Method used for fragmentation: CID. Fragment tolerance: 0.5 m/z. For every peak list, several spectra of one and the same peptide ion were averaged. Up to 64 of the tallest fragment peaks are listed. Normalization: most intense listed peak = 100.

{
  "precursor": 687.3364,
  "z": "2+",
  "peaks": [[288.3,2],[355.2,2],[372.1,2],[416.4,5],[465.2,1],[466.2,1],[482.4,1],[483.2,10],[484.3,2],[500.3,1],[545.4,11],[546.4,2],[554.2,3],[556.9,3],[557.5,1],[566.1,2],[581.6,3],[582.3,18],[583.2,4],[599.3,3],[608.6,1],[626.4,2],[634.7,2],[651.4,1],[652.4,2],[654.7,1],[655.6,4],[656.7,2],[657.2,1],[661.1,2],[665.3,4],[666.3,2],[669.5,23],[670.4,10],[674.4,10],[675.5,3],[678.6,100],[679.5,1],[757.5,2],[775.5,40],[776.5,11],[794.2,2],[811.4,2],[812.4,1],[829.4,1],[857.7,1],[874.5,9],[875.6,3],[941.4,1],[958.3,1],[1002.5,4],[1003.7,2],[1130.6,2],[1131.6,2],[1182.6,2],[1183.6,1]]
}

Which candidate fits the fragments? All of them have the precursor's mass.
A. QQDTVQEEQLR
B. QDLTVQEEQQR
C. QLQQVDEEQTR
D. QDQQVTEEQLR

Answer: D (QDQQVTEEQLR).

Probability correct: 99%
Assigned peaks:
* 678.6 = precursor-H2O²⁺
* 775.5 = y6
* 582.3 = b5-NH3
* 776.5 = y6 isotope
* 545.4 = y4
* 674.4 = y5
* 483.2 = b4-NH3
* 874.5 = y7
* 416.4 = y3
* 1002.5 = y8
* 583.2 = b5-NH3 isotope
* 875.6 = y7 isotope
* 599.3 = b5
* 675.5 = y5 isotope
* 556.9 = y9-H2O²⁺
* 1130.6 = y9
* 355.2 = b3-NH3
* 1182.6 = b10-NH3
* 757.5 = y6-H2O
* 484.3 = b4-NH3 isotope
* 546.4 = y4 isotope
* 1131.6 = y9 isotope
* 1183.6 = b10-NH3 isotope